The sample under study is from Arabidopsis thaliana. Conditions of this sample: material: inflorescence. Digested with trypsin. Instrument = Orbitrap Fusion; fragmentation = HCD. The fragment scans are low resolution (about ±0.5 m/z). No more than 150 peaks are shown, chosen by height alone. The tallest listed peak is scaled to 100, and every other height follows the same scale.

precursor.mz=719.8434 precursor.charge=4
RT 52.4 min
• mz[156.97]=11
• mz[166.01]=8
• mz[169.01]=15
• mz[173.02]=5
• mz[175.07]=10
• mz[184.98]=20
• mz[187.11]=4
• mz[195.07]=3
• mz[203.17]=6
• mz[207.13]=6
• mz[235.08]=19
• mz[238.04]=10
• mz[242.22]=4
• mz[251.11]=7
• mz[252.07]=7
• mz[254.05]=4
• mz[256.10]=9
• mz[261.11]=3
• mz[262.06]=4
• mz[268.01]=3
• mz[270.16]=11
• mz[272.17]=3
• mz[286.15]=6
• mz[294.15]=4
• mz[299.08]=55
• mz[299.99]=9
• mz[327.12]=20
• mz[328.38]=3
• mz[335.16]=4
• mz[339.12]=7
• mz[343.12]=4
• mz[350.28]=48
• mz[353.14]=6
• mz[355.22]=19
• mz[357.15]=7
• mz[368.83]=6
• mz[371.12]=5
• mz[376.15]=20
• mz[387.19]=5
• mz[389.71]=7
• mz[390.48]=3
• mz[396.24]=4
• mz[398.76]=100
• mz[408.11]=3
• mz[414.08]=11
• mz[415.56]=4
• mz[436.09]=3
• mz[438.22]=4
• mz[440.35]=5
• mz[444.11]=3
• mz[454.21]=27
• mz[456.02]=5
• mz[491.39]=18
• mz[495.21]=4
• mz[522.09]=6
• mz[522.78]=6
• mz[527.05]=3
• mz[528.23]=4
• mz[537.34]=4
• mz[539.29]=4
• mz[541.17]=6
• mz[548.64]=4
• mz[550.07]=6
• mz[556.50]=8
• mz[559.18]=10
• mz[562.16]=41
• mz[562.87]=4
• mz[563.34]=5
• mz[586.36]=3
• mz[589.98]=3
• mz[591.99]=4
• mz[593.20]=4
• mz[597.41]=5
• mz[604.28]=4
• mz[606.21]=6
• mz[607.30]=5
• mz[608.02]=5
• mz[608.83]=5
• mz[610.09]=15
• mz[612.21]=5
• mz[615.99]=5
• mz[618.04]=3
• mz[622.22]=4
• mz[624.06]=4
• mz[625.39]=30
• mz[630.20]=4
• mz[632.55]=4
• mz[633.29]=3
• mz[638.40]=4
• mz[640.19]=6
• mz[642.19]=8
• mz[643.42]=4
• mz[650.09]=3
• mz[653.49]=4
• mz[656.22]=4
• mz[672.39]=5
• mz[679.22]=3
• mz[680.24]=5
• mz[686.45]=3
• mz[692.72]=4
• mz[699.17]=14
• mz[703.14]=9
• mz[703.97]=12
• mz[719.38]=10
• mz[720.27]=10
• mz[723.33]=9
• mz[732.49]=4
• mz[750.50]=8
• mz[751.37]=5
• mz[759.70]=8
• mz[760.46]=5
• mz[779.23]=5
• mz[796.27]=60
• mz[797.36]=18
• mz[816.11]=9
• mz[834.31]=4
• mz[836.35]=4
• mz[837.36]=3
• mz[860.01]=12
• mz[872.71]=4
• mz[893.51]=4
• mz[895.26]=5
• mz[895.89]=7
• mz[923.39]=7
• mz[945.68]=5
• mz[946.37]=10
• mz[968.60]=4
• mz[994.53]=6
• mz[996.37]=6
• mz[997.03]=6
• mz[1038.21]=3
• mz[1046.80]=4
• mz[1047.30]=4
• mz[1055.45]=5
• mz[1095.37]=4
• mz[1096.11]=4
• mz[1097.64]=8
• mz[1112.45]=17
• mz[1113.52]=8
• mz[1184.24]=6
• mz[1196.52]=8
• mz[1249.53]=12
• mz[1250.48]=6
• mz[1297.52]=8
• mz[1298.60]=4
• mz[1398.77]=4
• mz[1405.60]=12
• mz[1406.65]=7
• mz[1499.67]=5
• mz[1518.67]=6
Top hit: YYSPATTTTTASLIGVHGSGDPHADNSR (confidence 99%)
Modifications: none
Monoisotopic mass: 2875.3373 Da
Precursor error: +2.5 ppm
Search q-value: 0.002
Observed mass: 2875.344 Da
Specificity: one end was not made by the enzyme
Order not shown by the fragments: A5-A11, S12-L13, G15-V16, S19-D21, A24-D25
Marked peaks:
| m/z | ion |
|---|---|
| 175.07 | y1 |
| 256.10 | b4++ |
| 262.06 | y2 |
| 299.08 | a2 |
| 327.12 | b2 |
| 350.28 | y6++ |
| 376.15 | y3 |
| 398.76 | y7++ |
| 414.08 | b3 |
| 562.16 | y5 |
| 625.39 | y12++ |
| 699.17 | y6 |
| 703.14 | y14++ |
| 796.27 | y7 |
| 797.36 | y7 isotope |
| 860.01 | y17++ |
| 1055.45 | y10 |
| 1112.45 | y11 |
| 1113.52 | y11 isotope |
| 1249.53 | y12 |
| 1250.48 | y12 isotope |
| 1405.60 | y14 |
| 1406.65 | y14 isotope |
| 1518.67 | y15 |